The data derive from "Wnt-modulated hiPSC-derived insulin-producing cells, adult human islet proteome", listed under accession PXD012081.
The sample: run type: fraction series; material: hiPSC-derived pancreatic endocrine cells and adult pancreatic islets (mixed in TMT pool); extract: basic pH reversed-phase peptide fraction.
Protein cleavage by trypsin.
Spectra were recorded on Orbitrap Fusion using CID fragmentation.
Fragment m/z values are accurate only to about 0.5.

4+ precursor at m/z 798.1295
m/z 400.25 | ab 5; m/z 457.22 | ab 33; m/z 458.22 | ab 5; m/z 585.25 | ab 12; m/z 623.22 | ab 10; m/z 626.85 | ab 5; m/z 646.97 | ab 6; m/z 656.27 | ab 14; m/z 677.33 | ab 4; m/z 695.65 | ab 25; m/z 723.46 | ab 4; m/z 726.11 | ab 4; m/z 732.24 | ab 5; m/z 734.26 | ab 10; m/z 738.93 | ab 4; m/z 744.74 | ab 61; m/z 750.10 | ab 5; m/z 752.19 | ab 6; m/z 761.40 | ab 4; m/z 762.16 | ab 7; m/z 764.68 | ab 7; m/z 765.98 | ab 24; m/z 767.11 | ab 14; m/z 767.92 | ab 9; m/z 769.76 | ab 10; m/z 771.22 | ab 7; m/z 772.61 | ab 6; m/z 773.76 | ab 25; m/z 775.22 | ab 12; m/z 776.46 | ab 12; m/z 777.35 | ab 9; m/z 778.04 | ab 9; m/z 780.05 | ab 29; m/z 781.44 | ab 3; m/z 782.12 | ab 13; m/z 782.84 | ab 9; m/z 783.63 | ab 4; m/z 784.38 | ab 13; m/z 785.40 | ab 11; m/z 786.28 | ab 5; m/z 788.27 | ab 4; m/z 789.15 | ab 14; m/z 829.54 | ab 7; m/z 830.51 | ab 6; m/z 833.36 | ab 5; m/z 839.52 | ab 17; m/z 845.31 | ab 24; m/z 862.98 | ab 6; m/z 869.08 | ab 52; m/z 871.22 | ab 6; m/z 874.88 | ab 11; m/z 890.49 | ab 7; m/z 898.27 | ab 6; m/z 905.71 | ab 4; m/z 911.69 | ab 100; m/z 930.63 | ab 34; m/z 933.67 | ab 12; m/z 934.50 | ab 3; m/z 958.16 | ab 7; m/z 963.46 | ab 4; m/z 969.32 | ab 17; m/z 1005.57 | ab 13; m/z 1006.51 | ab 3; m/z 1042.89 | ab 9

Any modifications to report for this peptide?
Yes, the peptide is modified: a TMT 6/10/11-plex tag on the N-terminus, a TMT 6/10/11-plex tag on K3, oxidation on M14 and oxidation on M15.

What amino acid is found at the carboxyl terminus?
Arginine (R)

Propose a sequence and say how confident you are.
* [TMT6plex]-HQK[TMT6plex]QDEEPSEEAAM[Oxidation]M[Oxidation]SSQAQGPQR (prob. 0.99)

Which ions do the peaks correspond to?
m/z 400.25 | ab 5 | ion y3; m/z 457.22 | ab 33 | ion y4; m/z 458.22 | ab 5 | ion y4 13C; m/z 585.25 | ab 12 | ion y5; m/z 623.22 | ab 10 | ion b12+++; m/z 626.85 | ab 5 | ion ?; m/z 646.97 | ab 6 | ion ?; m/z 656.27 | ab 14 | ion y6; m/z 677.33 | ab 4 | ion ?; m/z 695.65 | ab 25 | ion ?; m/z 723.46 | ab 4 | ion ?; m/z 726.11 | ab 4 | ion ?; m/z 732.24 | ab 5 | ion ?; m/z 734.26 | ab 10 | ion ?; m/z 738.93 | ab 4 | ion ?; m/z 744.74 | ab 61 | ion b15+++; m/z 750.10 | ab 5 | ion ?; m/z 752.19 | ab 6 | ion ?; m/z 761.40 | ab 4 | ion ?; m/z 762.16 | ab 7 | ion ?; m/z 764.68 | ab 7 | ion ?; m/z 765.98 | ab 24 | ion ?; m/z 767.11 | ab 14 | ion ?; m/z 767.92 | ab 9 | ion ?; m/z 769.76 | ab 10 | ion ?; m/z 771.22 | ab 7 | ion ?; m/z 772.61 | ab 6 | ion ?; m/z 773.76 | ab 25 | ion b16+++; m/z 775.22 | ab 12 | ion ?; m/z 776.46 | ab 12 | ion ?; m/z 777.35 | ab 9 | ion ?; m/z 778.04 | ab 9 | ion ?; m/z 780.05 | ab 29 | ion ?; m/z 781.44 | ab 3 | ion ?; m/z 782.12 | ab 13 | ion ?; m/z 782.84 | ab 9 | ion ?; m/z 783.63 | ab 4 | ion ?; m/z 784.38 | ab 13 | ion y7; m/z 785.40 | ab 11 | ion ?; m/z 786.28 | ab 5 | ion ?; m/z 788.27 | ab 4 | ion ?; m/z 789.15 | ab 14 | ion ?; m/z 829.54 | ab 7 | ion ?; m/z 830.51 | ab 6 | ion ?; m/z 833.36 | ab 5 | ion ?; m/z 839.52 | ab 17 | ion ?; m/z 845.31 | ab 24 | ion ?; m/z 862.98 | ab 6 | ion ?; m/z 869.08 | ab 52 | ion b19+++; m/z 871.22 | ab 6 | ion ?; m/z 874.88 | ab 11 | ion ?; m/z 890.49 | ab 7 | ion ?; m/z 898.27 | ab 6 | ion ?; m/z 905.71 | ab 4 | ion ?; m/z 911.69 | ab 100 | ion b20+++; m/z 930.63 | ab 34 | ion b21+++; m/z 933.67 | ab 12 | ion ?; m/z 934.50 | ab 3 | ion ?; m/z 958.16 | ab 7 | ion ?; m/z 963.46 | ab 4 | ion ?; m/z 969.32 | ab 17 | ion b13++; m/z 1005.57 | ab 13 | ion ?; m/z 1006.51 | ab 3 | ion ?; m/z 1042.89 | ab 9 | ion b14++

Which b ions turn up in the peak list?
b12, b13, b14, b15, b16, b19, b20 and b21.

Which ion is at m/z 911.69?
The peak at m/z 911.69 is assigned to b20+++, which represents the first 20 residues (HQKQDEEPSEEAAMMSSQAQ), charge 3+.

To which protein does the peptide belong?
PHD finger protein 12 (PHF12, Q96QT6), residues 898 to 921.

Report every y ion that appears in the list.
y3, y4, y5, y6 and y7.